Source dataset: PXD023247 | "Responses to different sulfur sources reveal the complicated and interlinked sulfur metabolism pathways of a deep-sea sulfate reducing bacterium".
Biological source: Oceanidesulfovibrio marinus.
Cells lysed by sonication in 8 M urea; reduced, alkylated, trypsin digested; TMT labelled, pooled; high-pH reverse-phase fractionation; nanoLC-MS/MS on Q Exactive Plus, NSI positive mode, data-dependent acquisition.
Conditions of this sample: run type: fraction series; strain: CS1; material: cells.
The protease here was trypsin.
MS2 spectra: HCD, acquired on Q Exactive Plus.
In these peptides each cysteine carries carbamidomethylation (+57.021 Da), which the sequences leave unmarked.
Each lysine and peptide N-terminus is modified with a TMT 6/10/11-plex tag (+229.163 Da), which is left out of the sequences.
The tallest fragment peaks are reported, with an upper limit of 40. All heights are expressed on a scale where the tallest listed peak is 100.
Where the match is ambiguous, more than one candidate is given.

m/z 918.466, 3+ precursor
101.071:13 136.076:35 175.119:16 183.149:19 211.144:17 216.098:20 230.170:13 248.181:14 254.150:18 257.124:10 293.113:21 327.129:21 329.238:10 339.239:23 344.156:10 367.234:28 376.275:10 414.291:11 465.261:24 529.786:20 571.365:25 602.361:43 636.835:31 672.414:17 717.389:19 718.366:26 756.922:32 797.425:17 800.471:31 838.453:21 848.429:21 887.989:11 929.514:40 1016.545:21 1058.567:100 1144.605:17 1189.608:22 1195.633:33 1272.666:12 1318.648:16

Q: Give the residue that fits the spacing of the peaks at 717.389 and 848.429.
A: The step is 131.040; methionine (M) has residue mass 131.040 and matches it.

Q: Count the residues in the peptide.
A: Peptide length = 22 residues.

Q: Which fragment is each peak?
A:
y1 +R	175.119
y6	602.361
y7 +N[Deamidated]	717.389
y8 +M	848.429
y10 +PL	1058.567
y10++	529.786
y11 +M	1189.608
y12 +E	1318.648
b1 +V	329.238
b3 +LE	571.365
b4 +T	672.414
b5 +Q	800.471
b6 +E	929.514
b7 +S	1016.545
b8 +Q	1144.605
b9 +Q	1272.666
int(PL-CO)	183.149
int(PL)	211.144
int(SQ)	216.098
int(QQ)	257.124
int(YE)	293.113
int(SQQ)	344.156
immonium Q	101.071
immonium Y	136.076
tag ion	230.170

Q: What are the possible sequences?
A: VLETQESQQYEMPLMN[Deamidated]GSGILR, firm, 99%